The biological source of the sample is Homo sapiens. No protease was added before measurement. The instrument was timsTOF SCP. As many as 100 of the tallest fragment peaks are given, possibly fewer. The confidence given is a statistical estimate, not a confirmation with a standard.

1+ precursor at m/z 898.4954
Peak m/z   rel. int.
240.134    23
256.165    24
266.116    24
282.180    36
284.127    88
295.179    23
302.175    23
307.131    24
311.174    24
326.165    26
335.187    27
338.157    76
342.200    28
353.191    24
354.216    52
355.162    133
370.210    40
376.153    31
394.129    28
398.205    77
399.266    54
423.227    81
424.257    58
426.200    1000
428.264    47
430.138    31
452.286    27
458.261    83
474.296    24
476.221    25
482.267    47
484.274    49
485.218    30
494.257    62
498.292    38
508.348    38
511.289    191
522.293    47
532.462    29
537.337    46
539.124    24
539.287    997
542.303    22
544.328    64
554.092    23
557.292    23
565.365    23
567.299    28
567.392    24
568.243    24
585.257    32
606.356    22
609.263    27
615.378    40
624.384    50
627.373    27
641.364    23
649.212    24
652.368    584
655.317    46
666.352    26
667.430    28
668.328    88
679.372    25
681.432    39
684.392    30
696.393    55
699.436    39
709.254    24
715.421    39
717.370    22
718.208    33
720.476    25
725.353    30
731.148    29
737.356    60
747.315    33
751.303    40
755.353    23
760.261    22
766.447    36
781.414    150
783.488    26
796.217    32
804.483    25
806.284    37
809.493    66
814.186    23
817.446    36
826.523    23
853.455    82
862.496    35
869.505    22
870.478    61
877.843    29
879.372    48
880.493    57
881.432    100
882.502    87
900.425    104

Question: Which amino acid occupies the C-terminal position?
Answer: The residue is valine (V).

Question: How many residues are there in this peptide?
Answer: Number of residues: 9.

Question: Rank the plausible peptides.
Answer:
#1 DPAAALLEV [98%]

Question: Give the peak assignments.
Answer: 544.328 y5, 615.378 y6, 284.127 b3, 355.162 b4, 426.200 b5, 539.287 b6, 652.368 b7, 781.414 b8, 342.200 y3-H2O, 398.205 a5, 511.289 a6, 624.384 a7, 880.493 parent-H2O, 240.134 PAA internal, 256.165 AAL internal, 311.174 PAAA internal, 424.257 PAAAL internal, 537.337 PAAALL internal

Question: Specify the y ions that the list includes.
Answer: y5 and y6.

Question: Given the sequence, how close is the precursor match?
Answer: The error is +8.2 ppm relative to the theoretical m/z of 898.4880.

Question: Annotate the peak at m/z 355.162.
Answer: m/z 355.162: b4, the first 4 residues (DPAA), charge 1+.

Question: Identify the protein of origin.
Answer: Lon protease homolog 2, peroxisomal (LONP2, Q86WA8), residues 454 to 462.